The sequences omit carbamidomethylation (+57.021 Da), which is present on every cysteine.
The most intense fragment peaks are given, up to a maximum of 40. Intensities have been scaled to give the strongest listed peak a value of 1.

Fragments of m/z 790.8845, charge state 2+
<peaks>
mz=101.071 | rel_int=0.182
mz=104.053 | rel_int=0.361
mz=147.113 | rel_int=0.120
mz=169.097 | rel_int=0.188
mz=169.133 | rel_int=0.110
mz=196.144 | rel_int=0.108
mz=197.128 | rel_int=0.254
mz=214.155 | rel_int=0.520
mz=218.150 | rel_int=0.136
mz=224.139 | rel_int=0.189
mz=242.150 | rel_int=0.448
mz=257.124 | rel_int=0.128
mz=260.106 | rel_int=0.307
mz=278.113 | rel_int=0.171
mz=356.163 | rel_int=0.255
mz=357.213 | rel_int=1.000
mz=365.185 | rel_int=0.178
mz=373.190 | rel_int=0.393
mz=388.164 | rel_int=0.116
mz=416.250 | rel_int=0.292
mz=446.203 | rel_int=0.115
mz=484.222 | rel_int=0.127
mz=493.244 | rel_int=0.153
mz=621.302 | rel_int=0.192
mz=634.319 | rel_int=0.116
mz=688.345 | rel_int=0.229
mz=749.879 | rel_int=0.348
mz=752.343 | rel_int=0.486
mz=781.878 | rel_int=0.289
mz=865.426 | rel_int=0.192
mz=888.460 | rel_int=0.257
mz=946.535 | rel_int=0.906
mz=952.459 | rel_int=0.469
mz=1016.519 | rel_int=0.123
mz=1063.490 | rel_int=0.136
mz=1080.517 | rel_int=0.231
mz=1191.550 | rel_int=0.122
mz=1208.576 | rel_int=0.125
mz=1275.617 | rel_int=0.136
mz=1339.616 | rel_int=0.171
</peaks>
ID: QLMQQSIMQQM[+15.9949]AK - 99%
Mods: oxidation on M11; Chemical formula: C64H113N19O21S3; Intensity explained: 65%; Order taken from the database: Q1-L2
Peak identities: 101.071 is a1, 104.053 is immonium M, 147.113 is y1, 214.155 is a2, 218.150 is y2, 224.139 is b2-H2O, 242.150 is b2, 257.124 is internal-QQ, 260.106 is internal-MQ, 356.163 is b3-NH3, 365.185 is y3, 373.190 is b3, 388.164 is internal-MQQ, 484.222 is b4-NH3, 493.244 is y4, 621.302 is y5, 688.345 is y6-CH4SO, 752.343 is y6, 781.878 is parent-H2O 2+, 865.426 is y7, 888.460 is y8-CH4SO, 952.459 is y8, 1016.519 is y9-CH4SO, 1063.490 is y9-NH3, 1080.517 is y9, 1191.550 is y10-NH3, 1208.576 is y10, 1275.617 is y11-CH4SO, 1339.616 is y11

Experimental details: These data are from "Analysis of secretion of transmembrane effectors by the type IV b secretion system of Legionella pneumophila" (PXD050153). Sample species: Legionella pneumophila. Protease for the digest: trypsin. The instrument in this experiment was Q Exactive; ions were fragmented by HCD.